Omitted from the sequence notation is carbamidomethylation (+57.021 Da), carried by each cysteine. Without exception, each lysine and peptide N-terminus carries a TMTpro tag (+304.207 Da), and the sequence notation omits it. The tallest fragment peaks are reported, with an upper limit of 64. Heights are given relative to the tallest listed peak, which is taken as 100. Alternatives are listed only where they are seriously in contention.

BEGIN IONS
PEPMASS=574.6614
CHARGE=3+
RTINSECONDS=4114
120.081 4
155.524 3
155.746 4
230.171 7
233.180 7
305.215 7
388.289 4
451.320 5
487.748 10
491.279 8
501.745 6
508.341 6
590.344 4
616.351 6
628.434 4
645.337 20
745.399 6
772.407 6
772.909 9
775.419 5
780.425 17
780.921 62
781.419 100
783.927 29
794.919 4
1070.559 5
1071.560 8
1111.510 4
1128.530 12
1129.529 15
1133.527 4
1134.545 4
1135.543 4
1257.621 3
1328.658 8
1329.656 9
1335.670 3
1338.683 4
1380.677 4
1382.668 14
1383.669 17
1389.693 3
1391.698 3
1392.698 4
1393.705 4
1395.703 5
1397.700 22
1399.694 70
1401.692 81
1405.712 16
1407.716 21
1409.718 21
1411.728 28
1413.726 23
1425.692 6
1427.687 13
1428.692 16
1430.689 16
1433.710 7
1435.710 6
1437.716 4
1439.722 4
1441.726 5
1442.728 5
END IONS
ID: unassigned
Observed mass: 1720.962 Da

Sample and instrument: Sample origin: Homo sapiens. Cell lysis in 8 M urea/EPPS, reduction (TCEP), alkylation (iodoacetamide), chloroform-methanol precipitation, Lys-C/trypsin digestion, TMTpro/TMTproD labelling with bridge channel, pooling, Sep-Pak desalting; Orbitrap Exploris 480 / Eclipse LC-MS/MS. Recorded for this sample: material: cells. enzyme=trypsin. Fragmentation was carried out by HCD.